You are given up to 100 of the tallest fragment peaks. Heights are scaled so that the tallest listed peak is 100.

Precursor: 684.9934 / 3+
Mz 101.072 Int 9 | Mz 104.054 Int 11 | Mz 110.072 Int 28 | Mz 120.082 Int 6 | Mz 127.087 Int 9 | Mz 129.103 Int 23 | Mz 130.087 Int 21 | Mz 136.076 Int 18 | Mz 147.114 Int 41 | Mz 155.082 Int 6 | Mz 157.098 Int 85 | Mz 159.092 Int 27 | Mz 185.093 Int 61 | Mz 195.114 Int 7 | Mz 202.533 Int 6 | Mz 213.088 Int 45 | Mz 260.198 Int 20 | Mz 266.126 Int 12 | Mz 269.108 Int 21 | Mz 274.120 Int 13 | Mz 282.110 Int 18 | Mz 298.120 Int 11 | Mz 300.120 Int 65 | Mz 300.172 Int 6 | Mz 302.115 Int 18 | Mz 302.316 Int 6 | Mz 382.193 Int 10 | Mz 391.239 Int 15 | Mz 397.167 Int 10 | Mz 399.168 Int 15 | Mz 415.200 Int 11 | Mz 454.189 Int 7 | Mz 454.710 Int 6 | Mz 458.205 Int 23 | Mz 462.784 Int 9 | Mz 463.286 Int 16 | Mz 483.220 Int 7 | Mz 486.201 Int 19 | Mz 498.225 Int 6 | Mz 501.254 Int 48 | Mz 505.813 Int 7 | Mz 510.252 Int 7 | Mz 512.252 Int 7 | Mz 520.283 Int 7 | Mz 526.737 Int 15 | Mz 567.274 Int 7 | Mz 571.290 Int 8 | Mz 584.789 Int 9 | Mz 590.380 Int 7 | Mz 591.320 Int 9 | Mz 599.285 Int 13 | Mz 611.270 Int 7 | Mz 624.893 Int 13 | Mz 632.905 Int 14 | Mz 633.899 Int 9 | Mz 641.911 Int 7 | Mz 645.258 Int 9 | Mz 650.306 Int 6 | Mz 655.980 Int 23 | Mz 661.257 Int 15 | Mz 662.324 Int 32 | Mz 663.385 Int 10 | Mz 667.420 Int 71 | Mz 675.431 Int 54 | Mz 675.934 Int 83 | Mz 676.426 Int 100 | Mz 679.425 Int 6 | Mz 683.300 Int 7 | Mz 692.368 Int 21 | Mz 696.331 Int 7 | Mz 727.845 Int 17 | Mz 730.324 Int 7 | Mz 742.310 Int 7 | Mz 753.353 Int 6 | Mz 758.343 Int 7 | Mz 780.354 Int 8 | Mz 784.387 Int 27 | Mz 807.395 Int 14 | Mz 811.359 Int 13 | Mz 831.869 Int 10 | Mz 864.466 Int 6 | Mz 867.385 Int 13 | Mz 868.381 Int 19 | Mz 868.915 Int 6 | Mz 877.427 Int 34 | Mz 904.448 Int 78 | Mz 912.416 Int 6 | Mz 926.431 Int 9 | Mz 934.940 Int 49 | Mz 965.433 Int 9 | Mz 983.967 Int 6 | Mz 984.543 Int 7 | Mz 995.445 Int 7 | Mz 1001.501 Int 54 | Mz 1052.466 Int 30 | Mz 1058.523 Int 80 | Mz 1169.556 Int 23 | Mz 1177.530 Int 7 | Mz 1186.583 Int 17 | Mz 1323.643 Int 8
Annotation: 147.114 = y1, 260.198 = y2, 391.239 = y3, 520.283 = y4, 591.320 = y5, 692.368 = y6, 807.395 = y7, 904.448 = y8, 1001.501 = y9, 501.254 = y9(2+), 1058.523 = y10, 1186.583 = y11, 1323.643 = y12, 662.324 = y12(2+), 727.845 = y13(2+), 784.387 = y14(2+), 877.427 = y15(2+), 934.940 = y16(2+), 655.980 = y17(3+), 185.093 = b2, 300.120 = b3, 486.201 = b4, 599.285 = b5, 730.324 = b6, 867.385 = b7, 995.445 = b8, 498.225 = b8(2+), 1052.466 = b9, 526.737 = b9(2+), 831.869 = b15(2+), 129.103 = y1-18, 130.087 = y1-17, 1169.556 = y11-17, 584.789 = y11-18(2+), 868.915 = y15-17(2+), 926.431 = y16-17(2+), 282.110 = b3-18, 758.343 = b14-18(2+), 157.098 = a2, 458.205 = a4, 571.290 = a5, 127.087 = int GP-28, 155.082 = int GP, 195.114 = int PP, 213.088 = int PD, 266.126 = int HQ, 269.108 = int MH, 274.120 = int DW-28, 300.172 = int WL, 302.115 = int DW, 382.193 = int LMH, 397.167 = int MHQ, 399.168 = int PDW, 415.200 = int DWL, 454.189 = int MHQG, 510.252 = int LMHQ, 512.252 = int PDWL, 611.270 = int PPDTAE, 645.258 = int PDTAEM, 780.354 = int PDWLMH, 101.072 = Q immonium, 104.054 = M immonium, 110.072 = H immonium, 159.092 = W immonium
Candidates:
* SPDWLMHQGPPDTAEMIK: 99%
Chemical formula: C90H137N23O28S2
Calculated monoisotopic mass: 2051.9445 Da
Error: +6.8 ppm
Measured neutral mass: 2051.958 Da
Order not shown by the fragments: none

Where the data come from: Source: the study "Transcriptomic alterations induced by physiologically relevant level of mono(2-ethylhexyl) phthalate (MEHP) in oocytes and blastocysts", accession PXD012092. Material from Bos taurus was analysed. Conditions of this sample: material: in vitro matured oocytes (pool of 200). Proteolytic enzyme: trypsin. Spectrometer: Q Exactive.